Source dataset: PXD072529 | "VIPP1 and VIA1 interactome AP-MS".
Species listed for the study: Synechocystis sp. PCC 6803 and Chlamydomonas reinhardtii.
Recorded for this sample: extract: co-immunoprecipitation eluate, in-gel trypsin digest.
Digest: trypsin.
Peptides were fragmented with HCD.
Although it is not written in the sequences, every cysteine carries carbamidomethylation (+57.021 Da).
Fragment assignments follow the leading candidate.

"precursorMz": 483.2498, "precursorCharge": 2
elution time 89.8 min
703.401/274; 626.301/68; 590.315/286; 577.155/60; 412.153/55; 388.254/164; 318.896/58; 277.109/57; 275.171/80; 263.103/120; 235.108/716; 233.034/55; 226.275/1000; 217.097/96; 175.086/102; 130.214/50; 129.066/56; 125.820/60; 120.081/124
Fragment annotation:
275.17 → y3
388.25 → y4
590.32 → y6
703.40 → y7
263.10 → b2
235.11 → a2
129.07 → internal-GA
120.08 → Imm-F
What it could be:
  DFLSDLGAK (0.99)
Modified residues: none
Elemental formula: C43H68N10O15
Calculated monoisotopic mass: 964.4866 Da
Backbone bonds with an ion: 4 of 8
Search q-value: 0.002
Protein match: Ribulose bisphosphate carboxylase/oxygenase activase, chloroplastic (CHLRE_17g718950v5, A0A2K3CQ57)
Precursor neutral mass: 964.485 Da
Residues the ladder does not order: D1-F2, S4-D5, G7-K9